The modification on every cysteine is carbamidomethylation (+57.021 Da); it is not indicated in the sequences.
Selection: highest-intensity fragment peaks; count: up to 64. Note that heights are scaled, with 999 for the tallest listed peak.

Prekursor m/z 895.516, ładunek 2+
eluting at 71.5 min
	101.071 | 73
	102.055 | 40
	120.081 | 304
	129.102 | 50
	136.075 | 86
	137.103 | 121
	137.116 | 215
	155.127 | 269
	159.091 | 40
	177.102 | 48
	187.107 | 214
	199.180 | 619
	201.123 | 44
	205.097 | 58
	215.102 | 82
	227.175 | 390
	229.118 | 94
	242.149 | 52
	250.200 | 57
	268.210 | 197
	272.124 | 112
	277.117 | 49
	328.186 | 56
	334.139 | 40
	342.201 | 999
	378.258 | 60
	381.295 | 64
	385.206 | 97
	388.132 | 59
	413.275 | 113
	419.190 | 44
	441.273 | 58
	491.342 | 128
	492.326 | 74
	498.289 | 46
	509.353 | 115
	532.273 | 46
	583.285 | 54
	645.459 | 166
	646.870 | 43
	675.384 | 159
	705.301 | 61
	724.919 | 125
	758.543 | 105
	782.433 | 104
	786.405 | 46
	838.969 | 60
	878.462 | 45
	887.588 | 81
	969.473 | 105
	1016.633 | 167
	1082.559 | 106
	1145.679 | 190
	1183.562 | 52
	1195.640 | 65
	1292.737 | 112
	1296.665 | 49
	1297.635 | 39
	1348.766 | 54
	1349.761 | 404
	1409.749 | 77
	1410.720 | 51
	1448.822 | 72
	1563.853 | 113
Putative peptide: ILDVGFEEELK[+8.0142]QIIK[+8.0142]
Reliability: 0.99
Modified residues: a heavy SILAC label on K11 and a heavy SILAC label on K15
Intensity explained: 86%
From protein: ATP-dependent RNA helicase DDX18 (DDX18, Q9NVP1)
Protein positions: 338-352
Measured neutral mass: 1789.017 Da
Peak labels:
	101.071 | 73 = Imm-Q
	102.055 | 40 = Imm-E
	120.081 | 304 = Imm-F
	129.102 | 50 = none
	136.075 | 86 = none
	137.103 | 121 = none
	137.116 | 215 = y1-H2O
	155.127 | 269 = y1
	159.091 | 40 = none
	177.102 | 48 = internal GF-CO
	187.107 | 214 = internal DV-CO
	199.180 | 619 = a2
	201.123 | 44 = internal LD-CO
	205.097 | 58 = internal GF
	215.102 | 82 = internal DV
	227.175 | 390 = b2
	229.118 | 94 = internal LD
	242.149 | 52 = internal QI
	250.200 | 57 = y2-H2O
	268.210 | 197 = y2
	272.124 | 112 = internal DVG
	277.117 | 49 = internal FE
	328.186 | 56 = internal LDV
	334.139 | 40 = internal GFE
	342.201 | 999 = b3
	378.258 | 60 = internal LK[+8.0142]Q
	381.295 | 64 = y3
	385.206 | 97 = internal LDVG
	388.132 | 59 = internal EEE
	413.275 | 113 = a4
	419.190 | 44 = internal DVGF
	441.273 | 58 = b4
	491.342 | 128 = y4-H2O
	492.326 | 74 = y4-NH3
	498.289 | 46 = b5
	509.353 | 115 = y4
	532.273 | 46 = none
	583.285 | 54 = none
	645.459 | 166 = y5
	646.870 | 43 = y10++
	675.384 | 159 = y11++
	705.301 | 61 = none
	724.919 | 125 = y12++
	758.543 | 105 = y6
	782.433 | 104 = y13++
	786.405 | 46 = none
	838.969 | 60 = y14++
	878.462 | 45 = none
	887.588 | 81 = y7
	969.473 | 105 = none
	1016.633 | 167 = y8
	1082.559 | 106 = none
	1145.679 | 190 = y9
	1183.562 | 52 = none
	1195.640 | 65 = none
	1292.737 | 112 = y10
	1296.665 | 49 = none
	1297.635 | 39 = none
	1348.766 | 54 = none
	1349.761 | 404 = y11
	1409.749 | 77 = b12
	1410.720 | 51 = none
	1448.822 | 72 = y12
	1563.853 | 113 = y13

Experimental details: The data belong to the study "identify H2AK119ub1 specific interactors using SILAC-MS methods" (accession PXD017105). The sample comes from Homo sapiens. Sample conditions: strain: HEK293T; material: nuclear extract pull-down; extract: mononucleosome pull-down, in-gel digest; bait: H2AK119ub1 mononucleosome and unmodified H2A mononucleosome mixed. Protease for the digest: trypsin. Spectra from Q Exactive, fragmentation method HCD.